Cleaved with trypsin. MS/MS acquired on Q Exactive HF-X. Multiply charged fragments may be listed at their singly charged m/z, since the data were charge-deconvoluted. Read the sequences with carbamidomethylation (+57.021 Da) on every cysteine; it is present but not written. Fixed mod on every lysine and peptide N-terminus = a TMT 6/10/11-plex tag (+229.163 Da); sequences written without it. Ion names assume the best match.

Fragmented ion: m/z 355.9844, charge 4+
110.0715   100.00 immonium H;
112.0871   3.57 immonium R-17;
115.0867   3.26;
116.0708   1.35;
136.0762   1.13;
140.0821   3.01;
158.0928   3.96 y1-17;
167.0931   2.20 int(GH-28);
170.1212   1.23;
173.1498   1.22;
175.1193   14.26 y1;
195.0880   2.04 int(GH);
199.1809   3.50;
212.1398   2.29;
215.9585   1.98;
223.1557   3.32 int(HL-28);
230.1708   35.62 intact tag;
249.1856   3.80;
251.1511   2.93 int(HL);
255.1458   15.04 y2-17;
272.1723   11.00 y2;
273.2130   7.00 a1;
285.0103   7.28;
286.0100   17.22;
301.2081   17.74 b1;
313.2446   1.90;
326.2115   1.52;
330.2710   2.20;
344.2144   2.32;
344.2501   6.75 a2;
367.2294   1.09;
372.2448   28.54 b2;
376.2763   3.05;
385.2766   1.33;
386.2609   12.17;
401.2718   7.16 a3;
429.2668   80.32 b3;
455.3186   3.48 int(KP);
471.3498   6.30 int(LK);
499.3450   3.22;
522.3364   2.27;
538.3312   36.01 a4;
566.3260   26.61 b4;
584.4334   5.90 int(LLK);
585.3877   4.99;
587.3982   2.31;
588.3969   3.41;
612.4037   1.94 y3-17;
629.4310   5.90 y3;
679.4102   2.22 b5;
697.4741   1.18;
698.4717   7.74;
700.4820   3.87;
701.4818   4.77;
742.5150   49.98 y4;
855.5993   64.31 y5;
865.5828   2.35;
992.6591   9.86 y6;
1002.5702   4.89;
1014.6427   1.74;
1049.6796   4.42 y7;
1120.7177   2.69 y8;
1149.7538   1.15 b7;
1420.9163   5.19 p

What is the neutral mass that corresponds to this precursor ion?
Subtract 1.00728 from the m/z and multiply the result by 4: 1419.908 Da.

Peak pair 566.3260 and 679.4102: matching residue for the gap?
The gap comes to 113.0842. The residue that fits is leucine or isoleucine (L/I), residue mass 113.0841.

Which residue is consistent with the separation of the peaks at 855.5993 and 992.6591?
For a gap of 137.0598, the match is histidine (H), with residue mass 137.0589.

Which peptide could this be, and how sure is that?
AAGHLLKPR (prob. 0.99)

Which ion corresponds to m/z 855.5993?
The identity of the m/z 855.5993 peak is y5: the last 5 residues (LLKPR), charge 1+.

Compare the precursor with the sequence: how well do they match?
We calculate m/z 355.9843, so the error is +0.3 ppm.

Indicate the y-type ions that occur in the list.
y1, y2, y3, y4, y5, y6, y7 and y8.

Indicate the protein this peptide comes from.
Methyltransferase-like 26 (METTL26, Q96S19), residues 125 to 133.